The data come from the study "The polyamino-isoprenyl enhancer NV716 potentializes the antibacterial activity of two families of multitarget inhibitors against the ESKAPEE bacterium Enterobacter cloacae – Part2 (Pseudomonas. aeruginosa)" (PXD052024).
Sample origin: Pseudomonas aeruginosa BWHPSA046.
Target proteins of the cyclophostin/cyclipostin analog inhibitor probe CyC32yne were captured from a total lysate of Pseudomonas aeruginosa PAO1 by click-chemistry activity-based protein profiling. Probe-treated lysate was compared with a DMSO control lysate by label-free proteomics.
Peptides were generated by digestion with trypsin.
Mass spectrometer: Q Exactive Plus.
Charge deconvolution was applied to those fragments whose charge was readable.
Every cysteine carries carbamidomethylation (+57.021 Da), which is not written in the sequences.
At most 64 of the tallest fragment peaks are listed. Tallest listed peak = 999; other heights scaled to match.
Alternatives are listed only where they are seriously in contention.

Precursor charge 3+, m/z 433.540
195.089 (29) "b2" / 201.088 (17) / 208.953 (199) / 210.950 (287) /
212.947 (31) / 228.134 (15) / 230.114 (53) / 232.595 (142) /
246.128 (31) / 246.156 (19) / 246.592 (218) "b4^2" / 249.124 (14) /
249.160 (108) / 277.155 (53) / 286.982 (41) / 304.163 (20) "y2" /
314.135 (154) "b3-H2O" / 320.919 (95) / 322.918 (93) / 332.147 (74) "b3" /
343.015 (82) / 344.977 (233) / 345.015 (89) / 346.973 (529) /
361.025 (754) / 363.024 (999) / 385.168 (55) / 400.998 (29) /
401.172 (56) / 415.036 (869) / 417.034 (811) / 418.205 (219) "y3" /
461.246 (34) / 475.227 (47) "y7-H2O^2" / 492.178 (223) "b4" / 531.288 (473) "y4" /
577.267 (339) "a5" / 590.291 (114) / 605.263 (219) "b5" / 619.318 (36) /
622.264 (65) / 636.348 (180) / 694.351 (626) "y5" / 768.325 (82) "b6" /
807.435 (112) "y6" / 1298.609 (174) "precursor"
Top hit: HGHCLYLNER (prob. 99%)
Modifications: only the fixed ones
Calculated monoisotopic mass: 1297.5986 Da
Matched intensity: 33%
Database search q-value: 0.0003
Observed mass: 1297.598 Da
Residues whose order the peaks leave open: H1-G2, E9-R10